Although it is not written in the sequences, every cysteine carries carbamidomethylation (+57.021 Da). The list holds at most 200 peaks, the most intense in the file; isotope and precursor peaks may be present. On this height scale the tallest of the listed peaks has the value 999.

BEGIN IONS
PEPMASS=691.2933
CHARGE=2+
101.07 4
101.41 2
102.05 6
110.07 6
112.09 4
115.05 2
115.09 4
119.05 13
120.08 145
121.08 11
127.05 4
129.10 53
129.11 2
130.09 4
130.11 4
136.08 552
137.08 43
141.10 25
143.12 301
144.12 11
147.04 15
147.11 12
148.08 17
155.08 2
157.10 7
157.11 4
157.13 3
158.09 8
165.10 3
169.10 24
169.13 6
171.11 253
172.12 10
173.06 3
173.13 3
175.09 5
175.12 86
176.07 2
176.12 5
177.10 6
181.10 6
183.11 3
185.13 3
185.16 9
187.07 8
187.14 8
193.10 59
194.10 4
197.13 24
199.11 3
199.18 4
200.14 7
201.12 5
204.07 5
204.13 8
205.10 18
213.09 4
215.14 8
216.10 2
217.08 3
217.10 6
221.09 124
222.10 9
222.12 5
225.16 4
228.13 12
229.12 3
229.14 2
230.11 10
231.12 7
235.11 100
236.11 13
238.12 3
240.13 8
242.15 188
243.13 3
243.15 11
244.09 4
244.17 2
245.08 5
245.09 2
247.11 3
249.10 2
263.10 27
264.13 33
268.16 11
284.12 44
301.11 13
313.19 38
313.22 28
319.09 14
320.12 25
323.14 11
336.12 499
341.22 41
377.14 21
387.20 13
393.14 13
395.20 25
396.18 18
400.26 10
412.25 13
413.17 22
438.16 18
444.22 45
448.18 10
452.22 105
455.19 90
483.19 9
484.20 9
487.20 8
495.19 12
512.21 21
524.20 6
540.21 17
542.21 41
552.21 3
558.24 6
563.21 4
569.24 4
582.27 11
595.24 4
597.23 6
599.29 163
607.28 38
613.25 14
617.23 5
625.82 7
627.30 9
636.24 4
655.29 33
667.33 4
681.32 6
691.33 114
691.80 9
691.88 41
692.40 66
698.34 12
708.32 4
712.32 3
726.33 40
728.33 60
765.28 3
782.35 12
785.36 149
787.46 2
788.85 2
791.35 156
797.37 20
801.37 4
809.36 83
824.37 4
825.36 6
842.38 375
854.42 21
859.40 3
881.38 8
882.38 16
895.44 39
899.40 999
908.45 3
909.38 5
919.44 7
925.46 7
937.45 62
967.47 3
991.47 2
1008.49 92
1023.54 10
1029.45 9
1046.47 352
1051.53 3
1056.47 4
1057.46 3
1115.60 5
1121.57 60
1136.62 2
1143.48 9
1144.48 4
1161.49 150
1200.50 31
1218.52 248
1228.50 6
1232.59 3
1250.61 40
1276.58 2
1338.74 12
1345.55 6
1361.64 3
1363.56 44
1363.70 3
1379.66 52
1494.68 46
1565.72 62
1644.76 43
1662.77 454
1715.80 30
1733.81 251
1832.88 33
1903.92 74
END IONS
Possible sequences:
#1 YGDFGGGEFGGYR (almost certain, 99%)
Mods: none | Calculated monoisotopic mass: 1380.5735 Da | Precursor error: -1.0 ppm | Share of listed intensity explained: 55% | Backbone bonds with an ion: 11 of 12 | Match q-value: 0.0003 | Precursor neutral mass: 1380.572 Da
Peaks accounted for:
- 175.12: y1
- 395.20: y3
- 452.22: y4
- 599.29: y5
- 728.33: y6
- 785.36: y7
- 842.38: y8
- 899.40: y9
- 1046.47: y10
- 1161.49: y11
- 1218.52: y12
- 221.09: b2
- 336.12: b3
- 483.19: b4
- 540.21: b5
- 597.23: b6
- 157.11: y1-H2O
- 158.09: y1-NH3
- 582.27: y5-NH3
- 824.37: y8-H2O
- 825.36: y8-NH3
- 881.38: y9-H2O
- 882.38: y9-NH3
- 1029.45: y10-NH3
- 1143.48: y11-H2O
- 1200.50: y12-H2O
- 636.24: b7-H2O
- 765.28: b8-H2O
- 193.10: a2
- 455.19: a4
- 512.21: a5
- 569.24: a6
- 115.05: int GG
- 173.06: int GD
- 177.10: int FG-CO
- 187.07: int GE
- 205.10: int FG
- 235.11: int DF-CO
- 244.09: int GGE
- 263.10: int DF
- 301.11: int GGGE
- 320.12: int GDF
- 377.14: int GDFG
- 102.05: immonium E
- 112.09: immonium R-NH3
- 120.08: immonium F
- 129.11: immonium R
- 136.08: immonium Y
- 121.08: immonium F isotope
- 137.08: immonium Y isotope
- 176.12: y1 isotope
- 194.10: a2 isotope
- 222.10: b2 isotope
- 236.11: int DF-CO isotope

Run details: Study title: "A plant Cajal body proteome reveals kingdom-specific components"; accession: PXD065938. The sample analysed here came from Nicotiana benthamiana. Conditions of this sample: material: leaf nuclear fractions and isolated Cajal bodies; extract: fluorescence-activated sorted nuclei and particles, crosslink reversed; method: label-free, Orbitrap Exploris 480, top20 HCD; pooled peak list. Digestion: trypsin. The peak lists were processed by MaxQuant, which moves fragments of known charge to their 1+ m/z.